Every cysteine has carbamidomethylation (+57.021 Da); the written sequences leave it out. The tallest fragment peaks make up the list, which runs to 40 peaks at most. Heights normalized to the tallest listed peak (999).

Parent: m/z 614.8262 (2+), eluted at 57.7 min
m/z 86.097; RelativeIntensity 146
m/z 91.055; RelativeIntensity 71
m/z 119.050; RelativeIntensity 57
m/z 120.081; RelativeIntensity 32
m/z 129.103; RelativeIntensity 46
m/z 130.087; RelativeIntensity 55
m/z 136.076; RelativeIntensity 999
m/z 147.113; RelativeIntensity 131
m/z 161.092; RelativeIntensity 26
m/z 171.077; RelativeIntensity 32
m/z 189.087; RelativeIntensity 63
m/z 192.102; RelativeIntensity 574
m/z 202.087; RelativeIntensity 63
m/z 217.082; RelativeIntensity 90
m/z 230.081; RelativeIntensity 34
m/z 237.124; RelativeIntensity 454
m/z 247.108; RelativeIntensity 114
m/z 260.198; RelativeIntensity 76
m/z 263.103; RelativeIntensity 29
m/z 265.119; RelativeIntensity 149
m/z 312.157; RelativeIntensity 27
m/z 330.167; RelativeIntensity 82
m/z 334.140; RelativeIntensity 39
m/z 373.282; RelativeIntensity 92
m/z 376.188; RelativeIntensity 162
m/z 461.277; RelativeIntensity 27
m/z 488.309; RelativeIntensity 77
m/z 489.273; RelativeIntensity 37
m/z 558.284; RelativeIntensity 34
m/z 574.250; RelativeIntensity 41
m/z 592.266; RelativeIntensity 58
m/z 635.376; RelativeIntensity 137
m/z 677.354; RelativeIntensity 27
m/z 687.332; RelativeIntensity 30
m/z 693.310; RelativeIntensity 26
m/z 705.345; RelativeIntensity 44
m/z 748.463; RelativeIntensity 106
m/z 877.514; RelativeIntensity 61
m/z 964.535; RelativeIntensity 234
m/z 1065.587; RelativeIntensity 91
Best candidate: YTSELFDLIK
Confidence in the match: secure
PTMs: none; Theoretical neutral mass: 1227.6387 Da; Mass error: -0.7 ppm; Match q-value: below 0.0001
Peak labels: {"86.097": "imm. L/I", "120.081": "imm. F", "129.103": "y1-H2O", "130.087": "y1-NH3", "136.076": "imm. Y", "147.113": "y1", "161.092": "internal TS-CO", "171.077": "internal TS-H2O", "189.087": "internal TS", "217.082": "internal SE", "237.124": "a2", "247.108": "b2-H2O", "260.198": "y2", "263.103": "internal FD", "265.119": "b2", "312.157": "internal SEL-H2O", "330.167": "internal SEL", "334.140": "b3-H2O", "373.282": "y3", "376.188": "internal LFD", "488.309": "y4", "489.273": "internal LFDL", "635.376": "y5", "748.463": "y6", "877.514": "y7", "964.535": "y8", "1065.587": "y9"}

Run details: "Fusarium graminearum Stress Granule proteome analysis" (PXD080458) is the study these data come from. In terms of species, the sample is from Fusarium graminearum. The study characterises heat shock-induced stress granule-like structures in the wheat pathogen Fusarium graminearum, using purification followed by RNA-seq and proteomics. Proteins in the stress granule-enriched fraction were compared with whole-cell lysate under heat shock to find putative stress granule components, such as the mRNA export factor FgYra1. Digestion: trypsin. The data come from Q Exactive.